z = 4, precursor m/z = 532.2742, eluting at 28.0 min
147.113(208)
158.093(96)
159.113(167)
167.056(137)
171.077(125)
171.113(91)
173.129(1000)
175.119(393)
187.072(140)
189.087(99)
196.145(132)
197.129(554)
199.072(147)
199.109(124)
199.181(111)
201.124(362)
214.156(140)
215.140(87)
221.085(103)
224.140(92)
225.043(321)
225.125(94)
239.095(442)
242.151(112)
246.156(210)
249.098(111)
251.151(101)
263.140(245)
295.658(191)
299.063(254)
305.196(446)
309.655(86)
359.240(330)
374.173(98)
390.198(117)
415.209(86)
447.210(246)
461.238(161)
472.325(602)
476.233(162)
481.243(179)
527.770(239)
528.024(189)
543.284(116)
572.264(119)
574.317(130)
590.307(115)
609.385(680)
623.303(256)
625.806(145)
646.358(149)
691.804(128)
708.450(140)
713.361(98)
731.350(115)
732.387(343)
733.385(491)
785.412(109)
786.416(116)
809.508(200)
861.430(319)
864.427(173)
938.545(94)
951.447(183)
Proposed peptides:
  (-17.03)-QIQEHEQNTPETVHLIAR [secure, 99%]
Molecular formula: C91H144N28O31
Intensity explained: 31%
Bond coverage: 9 of 17
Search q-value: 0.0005
Order not fixed by the main ion series: Q1-I2, Q3-P10
Ion assignments:
  158.093 y1-NH3
  175.119 y1
  197.129 a2
  225.125 b2
  246.156 y2
  305.196 y5++
  359.240 y3
  472.325 y4
  527.770 precursor-H2O++++
  528.024 precursor-H2O++++ isotope
  609.385 y5
  708.450 y6
  809.508 y7
  938.545 y8

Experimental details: Protein cleavage by trypsin. Method used for fragmentation: HCD.